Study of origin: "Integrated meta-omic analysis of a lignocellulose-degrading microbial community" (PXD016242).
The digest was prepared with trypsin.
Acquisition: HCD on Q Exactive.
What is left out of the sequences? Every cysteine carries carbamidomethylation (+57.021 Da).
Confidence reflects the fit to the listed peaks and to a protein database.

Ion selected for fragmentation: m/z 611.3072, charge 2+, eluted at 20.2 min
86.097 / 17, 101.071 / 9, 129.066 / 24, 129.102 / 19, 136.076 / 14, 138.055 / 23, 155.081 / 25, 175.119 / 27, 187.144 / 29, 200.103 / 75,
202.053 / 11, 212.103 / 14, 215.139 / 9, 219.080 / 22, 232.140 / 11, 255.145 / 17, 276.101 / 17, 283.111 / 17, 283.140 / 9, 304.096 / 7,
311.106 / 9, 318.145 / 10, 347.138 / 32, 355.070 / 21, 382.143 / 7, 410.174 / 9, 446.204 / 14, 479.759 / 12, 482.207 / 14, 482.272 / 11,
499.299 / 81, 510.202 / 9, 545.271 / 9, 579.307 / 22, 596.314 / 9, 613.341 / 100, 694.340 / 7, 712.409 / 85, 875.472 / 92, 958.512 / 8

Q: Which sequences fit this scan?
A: AGAM(+15.99)YVNPNLR 99%

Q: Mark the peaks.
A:
ion	m/z
y1	175.12
y4	499.30
y5	613.34
y6	712.41
y7	875.47
b2	129.07
b3	200.10
b4	347.14
b5	510.20
y4-NH3	482.27
y5-NH3	596.31
y8-CH4SO	958.51
b4-CH4SO	283.14
b5-CH4SO	446.20
b6-CH4SO	545.27
a2	101.07
a5	482.21
prec-CH4SO++	579.31
NP internal	212.10
AM(+15.99) internal	219.08
GAM(+15.99) internal	276.10
M(+15.99)Y-CO internal	283.11
M(+15.99)Y internal	311.11
AM(+15.99)Y internal	382.14
M(+15.99)YV internal	410.17
Imm-L/I	86.10
Imm-Y	136.08

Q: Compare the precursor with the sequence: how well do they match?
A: Theoretical m/z 611.3059; mass error +2.2 ppm.

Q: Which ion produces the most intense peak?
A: m/z: 613.341 | Ion: y5 | Description: the last 5 residues (NPNLR), charge 1+